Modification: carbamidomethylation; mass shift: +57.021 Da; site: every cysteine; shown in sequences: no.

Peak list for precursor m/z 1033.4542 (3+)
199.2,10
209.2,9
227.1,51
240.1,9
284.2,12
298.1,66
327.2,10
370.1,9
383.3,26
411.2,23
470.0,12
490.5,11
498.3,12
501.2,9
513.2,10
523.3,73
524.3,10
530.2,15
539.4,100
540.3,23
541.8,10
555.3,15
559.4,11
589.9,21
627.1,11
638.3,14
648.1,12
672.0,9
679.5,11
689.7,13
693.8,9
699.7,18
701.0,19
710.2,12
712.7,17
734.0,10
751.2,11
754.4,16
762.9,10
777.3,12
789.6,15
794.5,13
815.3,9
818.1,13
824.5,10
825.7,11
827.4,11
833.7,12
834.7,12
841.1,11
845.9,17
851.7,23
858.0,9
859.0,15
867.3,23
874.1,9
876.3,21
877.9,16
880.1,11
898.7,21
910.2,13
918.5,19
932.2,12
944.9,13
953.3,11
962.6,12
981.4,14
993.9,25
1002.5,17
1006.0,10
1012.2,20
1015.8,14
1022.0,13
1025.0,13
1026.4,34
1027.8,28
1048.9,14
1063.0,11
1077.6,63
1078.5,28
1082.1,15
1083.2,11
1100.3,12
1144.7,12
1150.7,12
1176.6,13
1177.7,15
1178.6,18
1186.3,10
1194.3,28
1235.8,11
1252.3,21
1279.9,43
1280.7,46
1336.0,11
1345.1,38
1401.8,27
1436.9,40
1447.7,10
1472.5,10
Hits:
#1 PEAIEGDSTFEGDVENETTPEGGVDPNHR: 0.99
Modifications: none
Theoretical neutral mass: 3097.3385 Da
Mass error: +0.7 ppm
Cleavages seen: 15 of 28
From protein: Uncharacterized protein (BK022_08945, A0A1S1PAE2)
Residues: 32-60
Measured neutral mass: 3097.341 Da
Residues whose order the peaks leave open: P1-E2, G6-D7, T9-F10, G12-V14, E15-N16, E17-T18, P20-G22, G23-V24, P26-R29
Fragment ions: 539.4 [y(10)++], 523.3 [y(4)], 298.1 [b(3)], 1077.6 [y(10)], 227.1 [b(2)], 1279.9 [y(24)++], 1436.9 [y(27)++], 1026.4 [y(19)++], 1027.8 [precursor-H2O+++], 1194.3 [y(22)++], 1078.5 [y(10) isotope], 383.3 [a(4)], 411.2 [b(4)], 589.9 [y(11)++], 1178.6 [y(11)], 845.9 [b(16)++], 638.3 [y(5)], 1176.6 [b(11)], 794.5 [y(7)], 1150.7 [y(21)++], 199.2 [a(2)], 1447.7 [b(14)], 524.3 [y(4) isotope], 209.2 [b(2)-H2O]

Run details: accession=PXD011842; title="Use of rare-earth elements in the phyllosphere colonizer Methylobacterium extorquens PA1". The sample comes from Methylorubrum extorquens PA1. Conditions of this sample: strain: PA1; material: bacterial cells; setting: in planta (Arabidopsis thaliana phyllosphere). The proteins were cleaved with trypsin. Acquisition details: instrument Orbitrap Fusion, fragmentation HCD. The fragment scans are low resolution (about ±0.5 m/z).